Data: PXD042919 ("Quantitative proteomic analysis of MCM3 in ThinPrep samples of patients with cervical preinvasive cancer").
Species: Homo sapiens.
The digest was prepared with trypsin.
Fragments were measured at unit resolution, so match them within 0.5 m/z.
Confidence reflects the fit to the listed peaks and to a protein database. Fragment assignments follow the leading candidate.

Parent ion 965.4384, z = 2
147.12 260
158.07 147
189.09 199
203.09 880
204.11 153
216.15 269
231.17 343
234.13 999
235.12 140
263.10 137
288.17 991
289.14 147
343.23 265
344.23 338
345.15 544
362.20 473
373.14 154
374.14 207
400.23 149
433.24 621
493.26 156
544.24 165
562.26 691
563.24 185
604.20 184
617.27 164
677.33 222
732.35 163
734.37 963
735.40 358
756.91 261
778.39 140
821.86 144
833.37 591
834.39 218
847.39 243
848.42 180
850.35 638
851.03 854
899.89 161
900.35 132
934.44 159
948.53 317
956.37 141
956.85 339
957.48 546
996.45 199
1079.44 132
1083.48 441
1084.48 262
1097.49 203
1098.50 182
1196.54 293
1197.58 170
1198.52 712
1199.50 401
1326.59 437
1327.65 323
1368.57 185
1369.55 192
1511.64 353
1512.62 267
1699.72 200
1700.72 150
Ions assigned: y1 +K (147.12), y2 +S (234.13), y3 +Q (362.20), y4 +A (433.24), y5 +E (562.26), y6 +D (677.33), y7 +G (734.37), y8 +V (833.37), y9 +Y (996.45), y10 +S (1083.48), y11 +D (1198.52), y12 +K (1326.59), y14 +GQ (1511.64), y15^2 +M (821.86), y16 +G (1699.72), y16^2 (850.35), y17^2 +V (899.89), b2 +MV (231.17), b3 +G (288.17), b6 +MGQ (604.20), b7 +K (732.35), b8 +D (847.39), b9 +S (934.44), b10 +Y (1097.49), b11 +V (1196.54), b13 +GD (1368.57), y2-18 (216.15), y3-18 (344.23), y3-17 (345.15), y5-18 (544.24), b10-18 (1079.44), a2 (203.09), p-18^2 (956.85), y5 isotope (563.24), y7 isotope (735.40), y8 isotope (834.39), y10 isotope (1084.48), b11 isotope (1197.58), y11 isotope (1199.50), y12 isotope (1327.65), b13 isotope (1369.55), y14 isotope (1512.62), y16 isotope (1700.72)
Peptide: MVGMGQKDSYVGDEAQSK
Estimated confidence: high, 99%
Mods: none; Error: +0.7 ppm; Explained intensity: 77%; Bond coverage: 16 of 17; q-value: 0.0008; Termini: one end was not made by the enzyme; Residues the ladder does not order: G5-Q6